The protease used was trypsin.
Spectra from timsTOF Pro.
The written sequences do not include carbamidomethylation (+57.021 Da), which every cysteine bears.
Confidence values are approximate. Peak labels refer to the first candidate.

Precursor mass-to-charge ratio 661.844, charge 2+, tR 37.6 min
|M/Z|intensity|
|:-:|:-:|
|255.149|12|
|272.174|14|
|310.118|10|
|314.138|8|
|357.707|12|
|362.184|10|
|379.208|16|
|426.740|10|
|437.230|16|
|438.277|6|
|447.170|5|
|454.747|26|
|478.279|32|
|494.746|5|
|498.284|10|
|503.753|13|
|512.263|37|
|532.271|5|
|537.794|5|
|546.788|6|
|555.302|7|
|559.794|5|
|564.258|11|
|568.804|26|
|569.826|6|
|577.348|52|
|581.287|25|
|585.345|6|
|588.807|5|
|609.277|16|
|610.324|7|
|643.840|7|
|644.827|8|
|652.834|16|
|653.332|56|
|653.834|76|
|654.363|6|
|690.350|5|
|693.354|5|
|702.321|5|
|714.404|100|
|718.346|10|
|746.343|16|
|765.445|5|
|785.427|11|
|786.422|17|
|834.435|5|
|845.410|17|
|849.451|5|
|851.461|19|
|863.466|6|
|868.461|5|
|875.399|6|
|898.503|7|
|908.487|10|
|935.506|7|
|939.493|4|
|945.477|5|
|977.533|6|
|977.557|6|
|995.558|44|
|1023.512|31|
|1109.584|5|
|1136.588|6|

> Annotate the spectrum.
272.174 a_2; 310.118 int(DGH); 357.707 y_6^2+; 362.184 y_3-NH3; 379.208 y_3; 454.747 y_8^2+; 478.279 y_4; 503.753 y_9-NH3^2+; 512.263 y_9^2+; 559.794 y_10-H2O^2+; 568.804 y_10^2+; 577.348 y_5; 581.287 a_5; 609.277 b_5; 652.834 prec-H2O^2+; 653.332 prec-NH3^2+; 653.834 prec-NH3^2+ 13C; 714.404 y_6; 718.346 a_6; 746.343 b_6; 834.435 y_7-NH3; 845.410 b_7; 851.461 y_7; 908.487 y_8; 1023.512 y_9; 1136.588 y_10

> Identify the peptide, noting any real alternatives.
WLDGHHVVFGR - firm

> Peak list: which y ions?
y3, y4, y5, y6, y7, y8, y9 and y10.

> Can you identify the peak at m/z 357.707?
The signal at m/z 357.707 corresponds to y_6^2+, namely the last 6 residues (HVVFGR), charge 2+.

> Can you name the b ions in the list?
b5, b6 and b7.